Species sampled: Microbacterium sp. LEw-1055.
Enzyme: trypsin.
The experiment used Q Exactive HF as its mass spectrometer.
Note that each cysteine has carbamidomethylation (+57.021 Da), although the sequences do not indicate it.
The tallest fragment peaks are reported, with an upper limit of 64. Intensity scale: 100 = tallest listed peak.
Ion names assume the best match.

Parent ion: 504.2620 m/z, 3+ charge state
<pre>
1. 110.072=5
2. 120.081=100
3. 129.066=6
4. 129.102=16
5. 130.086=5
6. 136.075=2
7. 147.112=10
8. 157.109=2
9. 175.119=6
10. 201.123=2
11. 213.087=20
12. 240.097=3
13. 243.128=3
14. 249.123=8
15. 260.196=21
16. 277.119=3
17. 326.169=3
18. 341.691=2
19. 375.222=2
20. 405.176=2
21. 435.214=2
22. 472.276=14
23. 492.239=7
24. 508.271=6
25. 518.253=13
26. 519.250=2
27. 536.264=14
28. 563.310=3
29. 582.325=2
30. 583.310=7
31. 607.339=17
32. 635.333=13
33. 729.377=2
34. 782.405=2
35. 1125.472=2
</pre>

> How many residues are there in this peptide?
It contains 12 residues.

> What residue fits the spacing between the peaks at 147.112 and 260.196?
Observed 113.084, residue mass 113.084, matched to leucine or isoleucine (L/I).

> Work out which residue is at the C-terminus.
Lysine, i.e. K.

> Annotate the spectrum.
{"y1+ +K": 147.112, "y2+ +L": 260.196, "y3+ +D": 375.222, "y4+ +P": 472.276, "y6+ +EQ": 729.377, "b3+ +RMF": 435.214, "b4+ +T": 536.264, "b5+ +V": 635.333, "b6+ +F": 782.405, "y1-H2O+": 129.102, "y1-NH3+": 130.086, "y5-H2O+": 582.325, "y5-NH3+": 583.310, "b4-H2O+": 518.253, "a4+": 508.271, "a5+": 607.339, "int TV": 201.123, "int PD": 213.087, "int FT": 249.123, "int FE": 277.119, "int PDL": 326.169, "int FEQ": 405.176, "F immonium": 120.081}

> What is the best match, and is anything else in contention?
  RMFTVFEQPDLK (0.99)

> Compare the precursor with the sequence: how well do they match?
Calculation gives m/z 504.2623, hence an error of -0.5 ppm.